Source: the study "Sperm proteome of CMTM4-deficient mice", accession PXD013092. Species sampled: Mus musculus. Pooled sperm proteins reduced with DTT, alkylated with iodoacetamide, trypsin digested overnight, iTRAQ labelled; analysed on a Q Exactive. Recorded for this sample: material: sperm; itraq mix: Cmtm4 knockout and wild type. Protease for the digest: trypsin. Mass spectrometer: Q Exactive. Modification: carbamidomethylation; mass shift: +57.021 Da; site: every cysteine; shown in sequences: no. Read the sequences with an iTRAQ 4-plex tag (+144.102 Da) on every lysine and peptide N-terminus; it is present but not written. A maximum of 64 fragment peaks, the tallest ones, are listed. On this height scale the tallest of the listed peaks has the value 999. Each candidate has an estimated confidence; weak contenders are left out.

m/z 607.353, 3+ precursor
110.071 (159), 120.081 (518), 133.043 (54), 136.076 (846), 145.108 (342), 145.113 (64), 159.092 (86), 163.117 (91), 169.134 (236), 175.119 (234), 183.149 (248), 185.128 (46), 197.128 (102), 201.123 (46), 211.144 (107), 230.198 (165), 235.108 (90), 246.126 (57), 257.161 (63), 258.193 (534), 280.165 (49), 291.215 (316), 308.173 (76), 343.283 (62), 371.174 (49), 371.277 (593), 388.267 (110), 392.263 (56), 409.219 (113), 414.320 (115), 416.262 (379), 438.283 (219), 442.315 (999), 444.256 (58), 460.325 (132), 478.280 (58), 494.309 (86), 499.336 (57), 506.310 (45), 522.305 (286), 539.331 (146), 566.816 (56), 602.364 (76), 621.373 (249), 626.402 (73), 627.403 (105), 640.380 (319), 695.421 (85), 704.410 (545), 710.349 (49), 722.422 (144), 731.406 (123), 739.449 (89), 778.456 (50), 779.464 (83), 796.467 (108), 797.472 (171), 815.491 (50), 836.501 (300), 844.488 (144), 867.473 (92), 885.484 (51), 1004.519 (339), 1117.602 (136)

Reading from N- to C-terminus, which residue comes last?
Lysine (K).

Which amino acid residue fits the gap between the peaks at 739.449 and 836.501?
The peaks are 97.052 apart, matching proline (P) with residue mass 97.053.

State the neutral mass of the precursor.
The expression (m/z − 1.00728) × 3 evaluates to 1819.037 Da.

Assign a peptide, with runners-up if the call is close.
YTLVTYVPVTTFK
Probability: 99%

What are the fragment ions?
136.076 imm. Y
704.410 b5-H2O
120.081 imm. F
145.108 intact tag
640.380 y4
291.215 y1
836.501 y6
522.305 b3
621.373 b4
438.283 y2
539.331 y3
722.422 b5
409.219 b2
867.473 b6-H2O
739.449 y5
494.309 a3
308.173 b1
885.484 b6

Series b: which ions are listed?
b1, b2, b3, b4, b5 and b6.